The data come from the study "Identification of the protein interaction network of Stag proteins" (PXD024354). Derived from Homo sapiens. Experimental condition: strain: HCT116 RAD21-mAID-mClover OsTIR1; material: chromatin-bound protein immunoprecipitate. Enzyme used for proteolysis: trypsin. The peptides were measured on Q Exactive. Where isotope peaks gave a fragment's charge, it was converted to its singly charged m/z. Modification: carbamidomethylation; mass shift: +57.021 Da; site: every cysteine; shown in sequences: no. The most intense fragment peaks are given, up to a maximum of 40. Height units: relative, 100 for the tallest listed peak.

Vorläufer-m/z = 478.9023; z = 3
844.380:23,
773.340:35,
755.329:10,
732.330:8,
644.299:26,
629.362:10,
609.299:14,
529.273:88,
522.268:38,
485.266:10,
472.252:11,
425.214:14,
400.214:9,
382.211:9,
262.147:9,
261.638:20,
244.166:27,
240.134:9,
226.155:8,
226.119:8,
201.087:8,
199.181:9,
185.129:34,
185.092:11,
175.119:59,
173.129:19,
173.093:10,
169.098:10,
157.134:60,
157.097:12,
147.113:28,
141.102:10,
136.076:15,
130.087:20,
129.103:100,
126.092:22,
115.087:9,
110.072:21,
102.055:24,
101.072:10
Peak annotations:
  175.119 y(1) +R
  425.214 y(3) +YS
  522.268 y(4) +P
  261.638 y(4)^2
  609.299 y(5) +S
  157.097 b(3)^2 +KSP
  382.211 b(4)-H2O
  240.134 b(5)-H2O^2
  226.119 PAG internal
  136.076 Imm-Y
Proposed sequence: KSPSPAGGGSSPYSR
ID confidence: 99%
PTMs: none
Formula: C60H95N19O22
Share of listed intensity explained: 23%
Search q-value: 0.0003
Source protein: Cyclin-dependent kinase 13 (CDK13, Q14004)
Measured neutral mass: 1433.685 Da